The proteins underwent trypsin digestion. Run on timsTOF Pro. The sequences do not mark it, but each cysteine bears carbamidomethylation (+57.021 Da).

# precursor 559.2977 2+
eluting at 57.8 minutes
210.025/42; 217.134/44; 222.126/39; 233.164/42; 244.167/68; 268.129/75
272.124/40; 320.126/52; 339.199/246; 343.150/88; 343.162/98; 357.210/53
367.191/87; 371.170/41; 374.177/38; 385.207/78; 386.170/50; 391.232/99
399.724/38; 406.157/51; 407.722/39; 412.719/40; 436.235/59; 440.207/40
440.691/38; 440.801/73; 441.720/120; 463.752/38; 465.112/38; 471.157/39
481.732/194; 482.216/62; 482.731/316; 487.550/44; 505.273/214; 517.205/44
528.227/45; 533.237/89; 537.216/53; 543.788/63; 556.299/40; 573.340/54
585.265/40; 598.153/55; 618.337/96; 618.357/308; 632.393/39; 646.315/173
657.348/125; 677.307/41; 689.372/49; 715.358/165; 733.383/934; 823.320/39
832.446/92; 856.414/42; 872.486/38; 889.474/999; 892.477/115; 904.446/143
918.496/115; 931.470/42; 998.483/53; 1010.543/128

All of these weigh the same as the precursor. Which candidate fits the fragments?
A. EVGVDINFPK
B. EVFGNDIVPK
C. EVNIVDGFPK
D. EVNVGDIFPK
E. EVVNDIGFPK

A - EVGVDINFPK.

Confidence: 99%
Identified fragments: 889.47 y8; 733.38 y6; 618.36 y5; 505.27 y4; 391.23 y3; 343.16 internal-DIN; 832.45 y7; 367.19 y6^2; 385.21 b4; 268.13 b3-H2O; 244.17 y2; 482.22 b5-H2O; 436.24 y8-H2O^2; 357.21 a4; 856.41 b8-H2O; 272.12 internal-GVD; 407.72 y7-H2O^2